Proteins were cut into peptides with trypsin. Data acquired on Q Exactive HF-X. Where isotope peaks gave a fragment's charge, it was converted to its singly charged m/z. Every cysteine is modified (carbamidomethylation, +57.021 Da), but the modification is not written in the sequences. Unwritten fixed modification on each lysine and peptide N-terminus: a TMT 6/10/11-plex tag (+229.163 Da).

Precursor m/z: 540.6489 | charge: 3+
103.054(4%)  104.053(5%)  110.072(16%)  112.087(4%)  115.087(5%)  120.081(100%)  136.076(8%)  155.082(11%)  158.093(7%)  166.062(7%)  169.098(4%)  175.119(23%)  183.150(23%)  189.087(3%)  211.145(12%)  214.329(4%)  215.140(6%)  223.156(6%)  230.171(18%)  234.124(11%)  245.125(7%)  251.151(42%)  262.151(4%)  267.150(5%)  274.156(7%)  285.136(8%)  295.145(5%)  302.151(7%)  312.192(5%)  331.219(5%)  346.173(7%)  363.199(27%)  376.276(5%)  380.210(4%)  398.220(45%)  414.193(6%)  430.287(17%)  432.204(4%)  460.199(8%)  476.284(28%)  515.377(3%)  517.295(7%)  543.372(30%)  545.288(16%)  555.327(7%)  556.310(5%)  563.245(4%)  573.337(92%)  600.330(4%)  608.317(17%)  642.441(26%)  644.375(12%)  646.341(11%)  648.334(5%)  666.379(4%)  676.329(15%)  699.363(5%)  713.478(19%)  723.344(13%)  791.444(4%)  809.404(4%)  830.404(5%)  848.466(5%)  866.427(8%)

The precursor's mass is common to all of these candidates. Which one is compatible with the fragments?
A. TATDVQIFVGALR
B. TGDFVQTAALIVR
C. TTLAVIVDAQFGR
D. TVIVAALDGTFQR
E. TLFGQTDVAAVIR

D
The b and y ions that match come to 2 for A, 3 for B, 2 for C, 8 for D and 2 for E.

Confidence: 0.99
Identified fragments: y_1 (175.12), y_5 (608.32), y_6 (723.34), b_1 (331.22), b_2 (430.29), b_3 (543.37), b_4 (642.44), b_5 (713.48), y_1-NH3 (158.09), a_3 (515.38), Imm-R-NH3 (112.09), Imm-F (120.08), cleaved tag (230.17)